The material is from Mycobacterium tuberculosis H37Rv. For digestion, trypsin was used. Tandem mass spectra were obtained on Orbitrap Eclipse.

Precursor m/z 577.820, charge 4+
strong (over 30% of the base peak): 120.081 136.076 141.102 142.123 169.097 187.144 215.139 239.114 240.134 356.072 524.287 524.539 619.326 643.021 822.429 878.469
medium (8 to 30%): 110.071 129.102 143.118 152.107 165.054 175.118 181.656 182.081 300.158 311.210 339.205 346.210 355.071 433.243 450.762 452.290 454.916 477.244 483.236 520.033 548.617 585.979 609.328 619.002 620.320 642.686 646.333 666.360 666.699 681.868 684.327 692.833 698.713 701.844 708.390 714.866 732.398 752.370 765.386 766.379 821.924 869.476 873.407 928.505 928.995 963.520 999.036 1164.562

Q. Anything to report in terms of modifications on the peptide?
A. No reportable modification.

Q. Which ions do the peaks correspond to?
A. y19(4+) isotope = 524.539, y5 = 619.326, a2 = 187.144, y19(4+) = 524.287, y15(2+) = 878.469, int(PAA) = 240.134, y17(3+) isotope = 643.021, b2 = 215.139, y14(2+) isotope = 822.429, y1-18 = 129.102, imm H = 110.071, y4 = 433.243, y17(2+) = 963.520, y12(2+) = 714.866, y14(2+) = 821.924, int(PAAV) = 339.205, y18(2+) = 999.036, y18(3+) isotope = 666.699, y19(3+) = 698.713, y6 = 732.398, y11(2+) = 646.333, y13(2+) = 765.386, y15(3+) = 585.979, y7 = 869.476, y18(3+) = 666.360, int(PAAVL) = 452.290, y17(3+) = 642.686, y16(3+) = 619.002, y3 = 346.210

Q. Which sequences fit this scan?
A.
1) LTPAAVLLTHGHIDHIWSAQK (99%)